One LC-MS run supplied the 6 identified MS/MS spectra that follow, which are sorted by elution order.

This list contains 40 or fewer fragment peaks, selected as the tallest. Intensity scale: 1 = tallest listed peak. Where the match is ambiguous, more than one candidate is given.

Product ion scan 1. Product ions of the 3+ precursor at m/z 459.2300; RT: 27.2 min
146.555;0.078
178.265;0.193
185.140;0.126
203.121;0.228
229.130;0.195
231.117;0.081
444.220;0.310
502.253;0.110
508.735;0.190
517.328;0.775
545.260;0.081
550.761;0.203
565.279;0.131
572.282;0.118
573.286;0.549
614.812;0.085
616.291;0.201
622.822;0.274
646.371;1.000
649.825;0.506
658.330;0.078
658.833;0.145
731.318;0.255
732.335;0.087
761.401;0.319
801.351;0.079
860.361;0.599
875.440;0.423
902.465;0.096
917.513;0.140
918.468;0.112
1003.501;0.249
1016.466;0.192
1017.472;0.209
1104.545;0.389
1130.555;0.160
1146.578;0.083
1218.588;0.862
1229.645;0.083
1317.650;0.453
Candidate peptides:
1. MVIREDNQTNR	0.99
Formula: C54H94N20O20S | Protein: Guanine nucleotide-binding protein G(s) subunit alpha isoforms short (GNAS, P63092) | Residues whose order the peaks leave open: none
Fragment assignments: 203.12 is a2+, 231.12 is b2+, 502.25 is z4+, 508.74 is z8++, 517.33 is c4+, 565.28 is z9++, 573.29 is y9++, 614.81 is z10++, 616.29 is z5+, 622.82 is y10++, 646.37 is c5+, 731.32 is z6+, 761.40 is c6+, 860.36 is z7+, 875.44 is c7+, 1003.50 is c8+, 1016.47 is z8+, 1017.47 is z8+H+, 1104.55 is c9+, 1130.56 is z9+H+, 1218.59 is c10+

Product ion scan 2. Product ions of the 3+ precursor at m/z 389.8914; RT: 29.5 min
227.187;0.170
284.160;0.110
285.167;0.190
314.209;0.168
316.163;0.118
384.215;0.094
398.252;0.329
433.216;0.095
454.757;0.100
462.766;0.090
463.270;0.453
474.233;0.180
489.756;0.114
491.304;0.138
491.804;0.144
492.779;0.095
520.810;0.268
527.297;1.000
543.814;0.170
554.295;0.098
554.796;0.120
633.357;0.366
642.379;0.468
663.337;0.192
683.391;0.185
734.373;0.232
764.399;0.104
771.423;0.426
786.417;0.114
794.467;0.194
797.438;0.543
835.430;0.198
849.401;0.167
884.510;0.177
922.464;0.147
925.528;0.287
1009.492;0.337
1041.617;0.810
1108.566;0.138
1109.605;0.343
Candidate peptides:
1. (-17.03)-QRIERNKQL	0.99
Formula: C49H86N18O15 | Protein: TIMELESS-interacting protein (TIPIN, Q9BVW5) | Residues whose order the peaks leave open: Q8-L9
Fragment assignments: 284.16 is c2-H+, 285.17 is c2+, 384.22 is parent-NH3+++, 398.25 is c3+, 454.76 is b7++, 463.27 is c7++, 520.81 is z8++, 527.30 is c4+, 642.38 is z5+, 683.39 is c5+, 771.42 is z6+, 797.44 is c6+, 884.51 is z7+, 925.53 is c7+, 1041.62 is z8+H+

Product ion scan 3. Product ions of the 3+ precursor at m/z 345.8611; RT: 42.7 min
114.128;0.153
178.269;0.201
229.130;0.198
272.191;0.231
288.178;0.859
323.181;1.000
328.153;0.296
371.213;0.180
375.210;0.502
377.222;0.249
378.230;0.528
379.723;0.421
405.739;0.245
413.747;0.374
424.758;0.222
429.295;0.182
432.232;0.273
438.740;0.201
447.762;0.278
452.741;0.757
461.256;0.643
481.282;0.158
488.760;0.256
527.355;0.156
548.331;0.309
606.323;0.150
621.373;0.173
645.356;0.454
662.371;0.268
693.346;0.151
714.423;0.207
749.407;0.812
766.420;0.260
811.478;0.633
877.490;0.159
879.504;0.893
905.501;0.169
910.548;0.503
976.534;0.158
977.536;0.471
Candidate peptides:
1. NRSGGRLYL	0.99
Formula: C44H74N16O13 | Protein: DNA replication licensing factor MCM7 (MCM7, P33993) | Residues whose order the peaks leave open: none
Fragment assignments: 288.18 is c2+, 323.18 is c6++, 371.21 is b7++, 375.21 is c3+, 379.72 is c7++, 432.23 is c4+, 452.74 is b8++, 461.26 is c8++, 548.33 is z4+, 621.37 is y5+, 645.36 is c6+, 662.37 is z6+, 749.41 is z7+, 905.50 is z8+

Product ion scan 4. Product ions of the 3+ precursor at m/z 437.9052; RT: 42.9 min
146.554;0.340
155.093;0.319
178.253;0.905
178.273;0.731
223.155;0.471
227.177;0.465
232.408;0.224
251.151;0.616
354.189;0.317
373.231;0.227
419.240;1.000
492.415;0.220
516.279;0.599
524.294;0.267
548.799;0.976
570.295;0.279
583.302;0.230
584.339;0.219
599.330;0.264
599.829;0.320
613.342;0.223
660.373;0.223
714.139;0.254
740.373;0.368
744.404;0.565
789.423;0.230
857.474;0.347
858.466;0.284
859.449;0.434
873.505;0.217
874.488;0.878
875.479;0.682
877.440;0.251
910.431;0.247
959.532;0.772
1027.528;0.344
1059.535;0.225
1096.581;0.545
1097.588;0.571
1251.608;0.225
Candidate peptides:
1. AQHLGESTVRTI	0.99
Formula: C55H94N18O19 | Protein: ATP synthase F(1) complex subunit beta, mitochondrial (ATP5F1B, P06576) | Residues whose order the peaks leave open: A1-H3, L4-G5, T8-V9
Fragment assignments: 354.19 is c3+, 373.23 is z3+, 524.29 is c5+, 548.80 is c10++, 599.33 is c11++, 599.83 is c11++ isotope, 660.37 is z6+, 740.37 is c7+, 789.42 is z7+, 959.53 is z9+, 1096.58 is c10+, 1097.59 is c10+ isotope

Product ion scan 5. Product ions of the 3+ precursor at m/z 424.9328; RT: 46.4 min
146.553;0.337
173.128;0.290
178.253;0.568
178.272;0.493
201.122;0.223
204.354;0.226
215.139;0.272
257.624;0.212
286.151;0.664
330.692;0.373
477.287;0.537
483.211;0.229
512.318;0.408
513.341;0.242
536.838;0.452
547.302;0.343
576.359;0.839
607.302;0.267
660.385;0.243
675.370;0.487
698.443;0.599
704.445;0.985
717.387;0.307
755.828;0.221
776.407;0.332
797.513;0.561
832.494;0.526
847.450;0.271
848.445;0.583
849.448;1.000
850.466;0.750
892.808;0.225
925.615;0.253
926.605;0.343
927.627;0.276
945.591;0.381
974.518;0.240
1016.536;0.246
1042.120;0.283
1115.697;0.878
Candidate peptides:
1. TVMKVKQILGR	0.99
Formula: C56H105N17O14S | Protein: Heat shock 70 kDa protein 14 (HSPA14, Q0VDF9) | Residues whose order the peaks leave open: T1-V2, L9-G10
Fragment assignments: 173.13 is a2+, 201.12 is b2+, 477.29 is c4+, 512.32 is b9-H2O++, 536.84 is y9++, 576.36 is c5+, 698.44 is z6+, 704.45 is c6+, 797.51 is z7+, 832.49 is c7+, 925.62 is z8+, 945.59 is c8+, 1115.70 is c10+

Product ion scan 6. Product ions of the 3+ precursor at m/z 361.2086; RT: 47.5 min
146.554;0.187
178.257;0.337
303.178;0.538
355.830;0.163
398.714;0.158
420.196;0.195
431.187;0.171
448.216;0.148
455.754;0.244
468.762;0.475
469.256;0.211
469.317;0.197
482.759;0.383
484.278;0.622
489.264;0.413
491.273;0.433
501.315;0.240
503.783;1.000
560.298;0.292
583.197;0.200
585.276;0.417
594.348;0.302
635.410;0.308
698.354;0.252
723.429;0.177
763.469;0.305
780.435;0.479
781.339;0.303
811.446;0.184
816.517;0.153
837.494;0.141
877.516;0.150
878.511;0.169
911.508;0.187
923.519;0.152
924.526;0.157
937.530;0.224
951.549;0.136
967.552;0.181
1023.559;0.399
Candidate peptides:
1. STNQHIIRL	0.99
Formula: C46H80N16O14 | Protein: BICD family-like cargo adapter 1 (BICDL1, Q6ZP65) | Residues whose order the peaks leave open: S1-T2
Fragment assignments: 431.19 is b4+, 448.22 is c4+, 484.28 is c8++, 585.28 is c5+, 635.41 is z5+, 698.35 is c6+, 763.47 is z6+, 811.45 is c7+, 877.52 is z7+, 967.55 is c8+

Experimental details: The sample was prepared from Homo sapiens. The study profiles HLA class I and class II (HLA-DR) ligandomes of primary acute myeloid leukemia tumor samples and two AML cell lines to look for endogenous neoantigens from recurrent shared mutations such as NPM1. Thirteen patient PBMC samples were each measured three times with complementary acquisition methods on an Orbitrap Elite, and the cell lines were measured on a Fusion Lumos. Sample details: clinical group: acute myeloid leukemia; extract: HLA-bound peptides (immunoprecipitation). The peptides under study were measured in the absence of a protease digestion step. The spectra were recorded with EThcD fragmentation.